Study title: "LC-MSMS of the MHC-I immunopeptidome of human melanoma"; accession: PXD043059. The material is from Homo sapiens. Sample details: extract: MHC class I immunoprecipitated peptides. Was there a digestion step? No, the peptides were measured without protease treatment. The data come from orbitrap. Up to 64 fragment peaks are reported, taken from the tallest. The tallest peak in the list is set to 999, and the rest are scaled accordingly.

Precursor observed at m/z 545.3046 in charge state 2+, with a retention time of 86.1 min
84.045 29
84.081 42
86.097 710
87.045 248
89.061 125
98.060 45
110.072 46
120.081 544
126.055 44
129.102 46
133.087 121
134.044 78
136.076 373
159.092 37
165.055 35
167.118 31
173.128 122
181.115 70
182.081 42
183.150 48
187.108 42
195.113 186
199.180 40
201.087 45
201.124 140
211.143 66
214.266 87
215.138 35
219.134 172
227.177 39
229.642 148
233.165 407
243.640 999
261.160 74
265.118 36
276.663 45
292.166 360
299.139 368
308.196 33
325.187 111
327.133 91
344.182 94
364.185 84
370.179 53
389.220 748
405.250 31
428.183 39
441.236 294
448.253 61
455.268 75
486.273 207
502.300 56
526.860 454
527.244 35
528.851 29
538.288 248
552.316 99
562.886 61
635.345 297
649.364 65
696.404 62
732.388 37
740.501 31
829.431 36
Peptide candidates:
1. FLPPPPPPLD | 99%
Mods: none | Elemental formula: C55H80N10O13 | Calculated mass: 1088.5906 Da | Mass error: +3.7 ppm | Bonds covered: 7 of 9 | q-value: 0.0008 | Order taken from the database: F1-L2, P8-L9
Assigned peaks: 86.097 -> imm. L/I | 120.081 -> imm. F | 134.044 -> y1 | 233.165 -> a2 | 261.160 -> b2 | 292.166 -> internal PPP | 308.196 -> internal LPP | 344.182 -> y3 | 389.220 -> internal PPPP | 405.250 -> internal LPPP | 441.236 -> y4 | 455.268 -> b4 | 486.273 -> internal PPPPP | 502.300 -> internal PPPPL | 538.288 -> y5 | 552.316 -> b5 | 635.345 -> y6 | 649.364 -> b6 | 732.388 -> y7 | 829.431 -> y8